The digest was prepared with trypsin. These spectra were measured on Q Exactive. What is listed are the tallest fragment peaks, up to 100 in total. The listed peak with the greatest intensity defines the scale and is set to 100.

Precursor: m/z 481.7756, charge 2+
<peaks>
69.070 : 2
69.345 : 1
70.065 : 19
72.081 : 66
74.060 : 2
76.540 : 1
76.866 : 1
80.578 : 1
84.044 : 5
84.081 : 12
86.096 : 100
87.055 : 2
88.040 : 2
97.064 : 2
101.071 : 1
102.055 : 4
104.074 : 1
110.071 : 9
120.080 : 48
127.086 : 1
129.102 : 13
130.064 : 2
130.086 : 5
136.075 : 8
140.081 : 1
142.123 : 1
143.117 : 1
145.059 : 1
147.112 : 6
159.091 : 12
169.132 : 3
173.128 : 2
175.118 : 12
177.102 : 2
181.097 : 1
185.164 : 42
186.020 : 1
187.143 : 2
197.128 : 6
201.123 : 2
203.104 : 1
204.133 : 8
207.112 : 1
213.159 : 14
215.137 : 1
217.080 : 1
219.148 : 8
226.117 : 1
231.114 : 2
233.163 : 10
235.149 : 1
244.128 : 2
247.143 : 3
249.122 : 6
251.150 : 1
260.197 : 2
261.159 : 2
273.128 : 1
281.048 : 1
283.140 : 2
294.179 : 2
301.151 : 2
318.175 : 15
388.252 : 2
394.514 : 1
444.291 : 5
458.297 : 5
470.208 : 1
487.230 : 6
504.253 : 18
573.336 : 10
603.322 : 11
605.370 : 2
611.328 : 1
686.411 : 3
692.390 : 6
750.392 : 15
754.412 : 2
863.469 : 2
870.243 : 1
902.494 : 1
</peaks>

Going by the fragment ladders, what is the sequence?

Precursor neutral mass is 961.537 Da (m/z 481.7756, charge state 2+).

y series | from C-terminus | start H2O + H+ (19.018):
y1 147.112: +128.094 = K
y2 204.133: +57.021 = G
y3 318.175: +114.042 = N
y4 504.253: +186.078 = W
y5 603.322: +99.069 = V
y6 750.392: +147.070 = F
y7 863.469: +113.077 = L/I
Difference between MH+ and the last y ion: 99.07 = V

Assigned peptide VLFVWNGK, theoretical mass 961.539 Da. The steps do not tell L from I, so the letters chosen there are not shown by the ladders.

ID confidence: 0.99
Annotated peaks: {"147.112": "y1", "204.133": "y2", "318.175": "y3", "504.253": "y4", "603.322": "y5", "750.392": "y6", "863.469": "y7", "213.159": "b2", "129.102": "y1-H2O", "130.086": "y1-NH3", "301.151": "y3-NH3", "487.230": "y4-NH3", "185.164": "a2", "219.148": "internal FV-CO", "233.163": "internal LF-CO", "247.143": "internal FV", "261.159": "internal LF", "72.081": "imm V", "84.081": "imm K-NH3", "86.096": "imm L/I", "87.055": "imm N", "120.080": "imm F", "159.091": "imm W"}